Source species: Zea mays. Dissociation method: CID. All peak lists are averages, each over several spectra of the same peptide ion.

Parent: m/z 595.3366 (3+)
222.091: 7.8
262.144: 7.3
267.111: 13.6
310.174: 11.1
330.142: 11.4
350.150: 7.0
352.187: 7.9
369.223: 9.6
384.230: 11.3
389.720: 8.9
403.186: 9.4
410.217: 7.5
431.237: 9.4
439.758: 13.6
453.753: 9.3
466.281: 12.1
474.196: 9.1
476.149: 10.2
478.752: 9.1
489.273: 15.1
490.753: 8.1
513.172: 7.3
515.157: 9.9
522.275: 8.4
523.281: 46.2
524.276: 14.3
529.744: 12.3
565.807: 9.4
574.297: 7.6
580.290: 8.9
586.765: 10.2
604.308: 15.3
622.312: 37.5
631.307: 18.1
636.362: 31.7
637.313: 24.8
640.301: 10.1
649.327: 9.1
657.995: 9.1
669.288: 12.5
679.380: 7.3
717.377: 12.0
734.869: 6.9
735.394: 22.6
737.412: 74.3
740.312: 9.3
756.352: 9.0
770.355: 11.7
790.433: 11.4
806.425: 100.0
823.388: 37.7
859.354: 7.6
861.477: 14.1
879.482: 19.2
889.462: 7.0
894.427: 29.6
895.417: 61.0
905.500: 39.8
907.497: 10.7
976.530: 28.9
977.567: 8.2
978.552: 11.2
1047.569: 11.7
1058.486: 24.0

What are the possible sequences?
#1 ELIHELAVAATLGGVYK (confidence 99%)

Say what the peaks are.
310.174 y2 +YK | 523.281 y5 +GGV | 262.144 y5++ | 636.362 y6 +L | 737.412 y7 +T | 879.482 y9 +AA | 978.552 y10 +V | 622.312 b5 | 735.394 b6 +L | 806.425 b7 +A | 905.500 b8 +V | 976.530 b9 +A | 1047.569 b10 +A | 790.433 y8-H2O | 861.477 y9-H2O | 431.237 y9-H2O++ | 604.308 b5-H2O | 717.377 b6-H2O | 565.807 b11-H2O++ | 679.380 b14-H2O++ | 524.276 y5 13C

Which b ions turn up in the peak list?
b5, b6, b7, b8, b9 and b10.

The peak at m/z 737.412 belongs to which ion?
m/z 737.412 = y7; the last 7 residues (TLGGVYK), charge 1+.